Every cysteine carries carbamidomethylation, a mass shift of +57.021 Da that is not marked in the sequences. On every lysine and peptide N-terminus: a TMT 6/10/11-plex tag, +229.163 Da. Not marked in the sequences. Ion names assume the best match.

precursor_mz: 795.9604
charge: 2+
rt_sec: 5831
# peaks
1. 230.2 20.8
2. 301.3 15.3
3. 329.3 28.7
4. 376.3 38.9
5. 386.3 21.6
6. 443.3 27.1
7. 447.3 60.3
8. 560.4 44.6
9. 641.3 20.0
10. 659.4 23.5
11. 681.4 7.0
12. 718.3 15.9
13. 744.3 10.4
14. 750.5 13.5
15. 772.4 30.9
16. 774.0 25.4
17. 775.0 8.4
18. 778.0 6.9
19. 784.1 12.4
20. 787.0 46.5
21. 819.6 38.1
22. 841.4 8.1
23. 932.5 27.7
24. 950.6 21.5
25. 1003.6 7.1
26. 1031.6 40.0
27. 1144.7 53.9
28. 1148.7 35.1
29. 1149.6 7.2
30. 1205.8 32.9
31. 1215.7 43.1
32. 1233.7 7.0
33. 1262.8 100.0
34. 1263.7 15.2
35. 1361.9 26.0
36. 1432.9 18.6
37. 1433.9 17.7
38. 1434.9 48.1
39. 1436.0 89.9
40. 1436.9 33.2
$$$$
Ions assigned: {"376.3": "y1 +K", "447.3": "y2 +A", "560.4": "y3 +I", "659.4": "y4 +V", "819.6": "y5 +C", "950.6": "y6 +M", "1148.7": "y8 +PT", "1205.8": "y9 +G", "1262.8": "y10 +G", "329.3": "b1 +V", "386.3": "b2 +G", "443.3": "b3 +G", "641.3": "b5 +PT", "772.4": "b6 +M", "932.5": "b7 +C", "1031.6": "b8 +V", "1144.7": "b9 +I", "1215.7": "b10 +A", "301.3": "a1", "1003.6": "a8", "787.0": "parent-H2O(2+)", "1149.6": "y8+i", "1263.7": "y10+i"}
Rank 1: VGGPTMCVIAK (very strong)
Mods: only the fixed ones | Formula: C64[13C]8H125N15[15N]2O18S2 | Order taken from the database: P4-T5

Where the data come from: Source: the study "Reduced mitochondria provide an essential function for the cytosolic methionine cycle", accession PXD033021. The analysed material came from Paratrimastix pyriformis. The protease used was trypsin. The instrument in this experiment was Orbitrap Fusion; ions were fragmented by CID. MS2 resolution: low (0.5 m/z tolerance).